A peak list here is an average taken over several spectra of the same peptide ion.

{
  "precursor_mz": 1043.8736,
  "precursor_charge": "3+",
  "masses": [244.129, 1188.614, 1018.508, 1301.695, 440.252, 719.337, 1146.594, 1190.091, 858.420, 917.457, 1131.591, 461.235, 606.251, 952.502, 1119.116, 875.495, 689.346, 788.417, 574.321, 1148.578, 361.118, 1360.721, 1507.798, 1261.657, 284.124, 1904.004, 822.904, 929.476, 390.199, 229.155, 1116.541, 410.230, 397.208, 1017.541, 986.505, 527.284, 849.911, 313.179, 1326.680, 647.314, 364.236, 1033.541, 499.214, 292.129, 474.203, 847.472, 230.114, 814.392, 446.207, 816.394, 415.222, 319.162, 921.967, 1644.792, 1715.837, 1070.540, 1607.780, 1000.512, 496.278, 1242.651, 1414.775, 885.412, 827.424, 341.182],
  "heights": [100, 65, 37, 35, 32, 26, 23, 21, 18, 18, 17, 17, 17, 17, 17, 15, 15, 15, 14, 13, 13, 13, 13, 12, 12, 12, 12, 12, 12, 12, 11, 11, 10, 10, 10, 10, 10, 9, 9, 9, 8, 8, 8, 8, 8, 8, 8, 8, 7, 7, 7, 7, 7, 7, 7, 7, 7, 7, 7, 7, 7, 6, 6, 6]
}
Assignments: 244.129: y2-H2O; 1188.614: y12; 1018.508: y10; 1301.695: y13; 1146.594: b10; 858.420: b16^2+; 917.457: y9; 1131.591: y11; 461.235: y5; 689.346: y7; 788.417: y8; 574.321: y6; 822.904: b15^2+; 390.199: y4; 1017.541: b9; 849.911: b16-NH3^2+; 1326.680: b12-H2O; 647.314: b6; 499.214: int(PTNAD); 292.129: int(YQ); 814.392: b15-NH3^2+; 319.162: y3; 1644.792: b15; 1715.837: b16; 1000.512: b9-NH3; 1414.775: y14
Sequences that fit:
* AAYQNVLTREPTNADAILGLTEVDIAAGDK (prob. 0.99)
Chemical formula: C135H221N37O48; Order taken from the database: A1-V6, L7-R9, P11-D15, G28-K30

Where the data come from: In terms of species, the sample is from Escherichia coli. These are HCD spectra.